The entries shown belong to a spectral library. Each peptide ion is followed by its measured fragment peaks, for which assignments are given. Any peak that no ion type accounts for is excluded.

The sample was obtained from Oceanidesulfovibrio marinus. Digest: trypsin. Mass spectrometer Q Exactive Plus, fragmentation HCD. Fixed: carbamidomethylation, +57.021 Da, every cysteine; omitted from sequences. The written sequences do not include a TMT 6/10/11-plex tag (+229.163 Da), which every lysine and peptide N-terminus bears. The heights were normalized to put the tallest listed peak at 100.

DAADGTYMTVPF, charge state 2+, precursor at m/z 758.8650
    104.053,10 <imm(M)>
    120.081,9 <imm(F)>
    136.076,37 <imm(Y)>
    230.170,10 <whole tag>
    263.139,100 <y2>
    345.197,4 <b1>
    416.234,2 <b2>
    487.271,4 <b3>
    602.295,15 <b4>
    659.320,6 <b5>
    742.357,13 <b6-H2O>
    905.421,3 <b7-H2O>
    923.431,19 <b7>
    1054.469,9 <b8>
    1137.508,20 <b9-H2O>
    1155.519,10 <b9>
    1236.575,5 <b10-H2O>
    1254.584,3 <b10>
Assignment confidence: 0.99